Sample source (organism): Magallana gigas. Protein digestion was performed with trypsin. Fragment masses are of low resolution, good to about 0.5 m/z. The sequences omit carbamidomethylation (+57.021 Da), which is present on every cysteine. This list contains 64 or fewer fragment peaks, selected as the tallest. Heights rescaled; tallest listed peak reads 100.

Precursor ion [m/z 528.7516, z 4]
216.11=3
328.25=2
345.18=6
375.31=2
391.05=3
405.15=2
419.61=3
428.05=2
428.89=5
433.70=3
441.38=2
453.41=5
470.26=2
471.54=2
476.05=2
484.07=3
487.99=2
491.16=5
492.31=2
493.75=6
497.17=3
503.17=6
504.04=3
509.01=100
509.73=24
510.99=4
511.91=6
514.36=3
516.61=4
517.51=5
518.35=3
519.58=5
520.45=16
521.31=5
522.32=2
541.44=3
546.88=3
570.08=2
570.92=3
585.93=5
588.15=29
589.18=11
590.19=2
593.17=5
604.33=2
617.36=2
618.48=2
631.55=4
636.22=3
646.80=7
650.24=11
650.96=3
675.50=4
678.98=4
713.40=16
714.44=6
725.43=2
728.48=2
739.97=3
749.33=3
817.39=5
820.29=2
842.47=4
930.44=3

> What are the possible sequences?
- YGDHDPEKHKPGFLSNDR (prob. 0.99)

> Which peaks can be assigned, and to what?
491.16 = y4 | 492.31 = y4 isotope | 509.01 = y13+++ | 517.51 = y9++ | 585.93 = y10++ | 588.15 = b5 | 589.18 = b5 isotope | 650.24 = y11++

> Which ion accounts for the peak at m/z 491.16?
You are looking at y4 at m/z 491.16, which corresponds to the last 4 residues (SNDR), charge 1+.